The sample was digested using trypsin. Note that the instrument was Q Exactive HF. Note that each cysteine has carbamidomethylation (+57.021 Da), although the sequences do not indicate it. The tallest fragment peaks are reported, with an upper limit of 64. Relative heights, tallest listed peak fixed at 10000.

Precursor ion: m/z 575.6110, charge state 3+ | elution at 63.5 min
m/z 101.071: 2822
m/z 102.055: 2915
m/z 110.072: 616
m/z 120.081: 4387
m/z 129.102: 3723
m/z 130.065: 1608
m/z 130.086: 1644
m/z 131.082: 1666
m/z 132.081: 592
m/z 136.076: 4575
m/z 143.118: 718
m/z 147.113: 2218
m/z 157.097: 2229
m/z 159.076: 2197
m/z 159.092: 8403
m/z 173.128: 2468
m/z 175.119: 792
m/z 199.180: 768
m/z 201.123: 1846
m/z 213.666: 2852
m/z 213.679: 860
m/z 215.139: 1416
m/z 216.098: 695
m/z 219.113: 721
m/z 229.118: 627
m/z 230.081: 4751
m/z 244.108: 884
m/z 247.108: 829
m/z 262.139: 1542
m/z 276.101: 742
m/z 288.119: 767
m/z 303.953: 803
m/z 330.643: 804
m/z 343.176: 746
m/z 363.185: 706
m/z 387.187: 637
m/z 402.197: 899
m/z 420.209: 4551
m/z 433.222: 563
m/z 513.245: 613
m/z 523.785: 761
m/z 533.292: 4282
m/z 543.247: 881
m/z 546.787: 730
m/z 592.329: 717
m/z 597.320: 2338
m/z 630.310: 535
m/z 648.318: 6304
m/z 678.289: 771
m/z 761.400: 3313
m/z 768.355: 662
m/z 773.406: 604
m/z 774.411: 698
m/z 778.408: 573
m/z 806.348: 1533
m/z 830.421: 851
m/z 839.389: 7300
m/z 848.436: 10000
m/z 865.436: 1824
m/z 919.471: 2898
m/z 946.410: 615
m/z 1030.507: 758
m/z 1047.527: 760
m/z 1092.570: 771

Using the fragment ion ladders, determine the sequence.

The uncharged mass of the precursor at m/z 575.6110 (3+) is 1723.811 Da.

y ladder as read from the C-terminus, with water plus a proton (19.018) as the base:
y1 147.113: +128.095 = K
y2 262.139: +115.026 = D
y3 363.185: +101.046 = T
y4 420.209: +57.024 = G
y5 533.292: +113.083 = L/I
y6 648.318: +115.026 = D
y7 761.400: +113.082 = L/I
y8 848.436: +87.036 = S
y9 919.471: +71.035 = A
y10 1047.527: +128.056 = Q
Interval from the last y ion to the full peptide (MH+): 677.29 = a stretch of undetermined residues

From the N-terminus, the b series, with one proton (1.007) as its origin:
b 157.097: +156.090 = a gap consistent with R, or G + V
b 343.176: +186.079 = W
b 678.289: +335.113 = a stretch of undetermined residues
b 806.348: +128.059 = Q

What the steps support is [gap 156.090]W[gap 335.113]QASLDLGTDK; they leave the rest open. L is written for L/I.

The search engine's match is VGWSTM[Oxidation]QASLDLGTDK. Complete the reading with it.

VG accounts for the 156.090 gap (calc. 156.090).
STM[Oxidation] accounts for the 335.113 gap (calc. 335.115).
Total: 1723.809 Da calculated, 1723.811 Da from the precursor.

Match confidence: 99%
Peaks accounted for: Q immonium = 101.07; a(2) = 129.10; y(1)-NH3 = 130.09; int. AS-CO = 131.08; y(1) = 147.11; b(2) = 157.10; int. AS = 159.08; W immonium = 159.09; int. SL-CO = 173.13; int. SL = 201.12; int. LD = 229.12; int. GW = 244.11; y(2) = 262.14; int. M[Oxidation]Q = 276.10; b(3) = 343.18; y(3) = 363.19; int. ASLD = 387.19; y(4)-H2O = 402.20; y(4) = 420.21; b(5)-H2O = 513.25; y(5) = 533.29; y(6)-H2O = 630.31; y(6) = 648.32; b(6) = 678.29; y(7) = 761.40; b(7) = 806.35; y(8)-H2O = 830.42; y(8) = 848.44; y(9) = 919.47; b(9)-H2O = 946.41; y(10)-NH3 = 1030.51; y(10) = 1047.53